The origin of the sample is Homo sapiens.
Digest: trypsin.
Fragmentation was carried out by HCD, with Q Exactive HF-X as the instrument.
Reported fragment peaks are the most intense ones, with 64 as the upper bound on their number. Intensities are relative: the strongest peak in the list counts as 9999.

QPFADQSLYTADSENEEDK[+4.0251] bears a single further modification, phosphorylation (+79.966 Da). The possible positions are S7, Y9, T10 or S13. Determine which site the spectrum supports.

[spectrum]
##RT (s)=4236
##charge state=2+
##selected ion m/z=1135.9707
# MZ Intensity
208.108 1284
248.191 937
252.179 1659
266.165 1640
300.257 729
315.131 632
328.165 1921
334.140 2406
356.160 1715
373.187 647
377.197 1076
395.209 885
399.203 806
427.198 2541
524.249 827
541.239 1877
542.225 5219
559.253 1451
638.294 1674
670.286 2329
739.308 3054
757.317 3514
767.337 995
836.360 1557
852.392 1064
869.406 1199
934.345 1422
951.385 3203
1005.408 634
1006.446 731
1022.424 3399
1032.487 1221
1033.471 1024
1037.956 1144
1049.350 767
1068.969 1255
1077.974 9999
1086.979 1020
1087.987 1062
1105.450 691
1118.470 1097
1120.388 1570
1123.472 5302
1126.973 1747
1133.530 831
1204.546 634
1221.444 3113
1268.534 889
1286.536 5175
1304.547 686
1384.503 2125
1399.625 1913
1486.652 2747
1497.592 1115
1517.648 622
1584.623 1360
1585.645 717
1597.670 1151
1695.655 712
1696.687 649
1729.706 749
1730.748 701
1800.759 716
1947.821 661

Evidence: y7 at 934.345, y8 at 1049.350 and y9 at 1120.388. Fits S13. Does not fit T10. y7 at 934.345, y9 at 1120.388 and y10 at 1221.444: consistent with S13, not with Y9. S13, not S7, is consistent with y9 at 1120.388, y10 at 1221.444 and y11 at 1384.503. Assigned site S13: QPFADQSLYTADS[+79.9663]ENEEDK[+4.0251].

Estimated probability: 0.99
Matched peaks:
* 208.11 = b2-H2O
* 266.17 = y2
* 315.13 = int(ADQ)
* 334.14 = int(FAD)
* 356.16 = b3-NH3
* 373.19 = b3
* 377.20 = y3-H2O
* 395.21 = y3
* 427.20 = b4-NH3
* 524.25 = y4
* 541.24 = b5-H2O
* 542.23 = b5-NH3
* 559.25 = b5
* 638.29 = y5
* 670.29 = b6-NH3
* 757.32 = b7-NH3
* 767.34 = y6
* 836.36 = y7-H3PO4
* 869.41 = b8-H2O
* 934.35 = y7
* 951.39 = y8-H3PO4
* 1022.42 = y9-H3PO4
* 1032.49 = b9-H2O
* 1033.47 = b9-NH3
* 1049.35 = y8
* 1086.98 = precursor-H3PO4^2
* 1120.39 = y9
* 1123.47 = y10-H3PO4
* 1126.97 = precursor-H2O^2
* 1133.53 = b10-H2O
* 1221.44 = y10
* 1286.54 = y11-H3PO4
* 1384.50 = y11
* 1399.63 = y12-H3PO4
* 1486.65 = y13-H3PO4
* 1497.59 = y12
* 1584.62 = y13
* 1695.66 = y14-NH3
* 1800.76 = y16-H3PO4
* 1947.82 = y17-H3PO4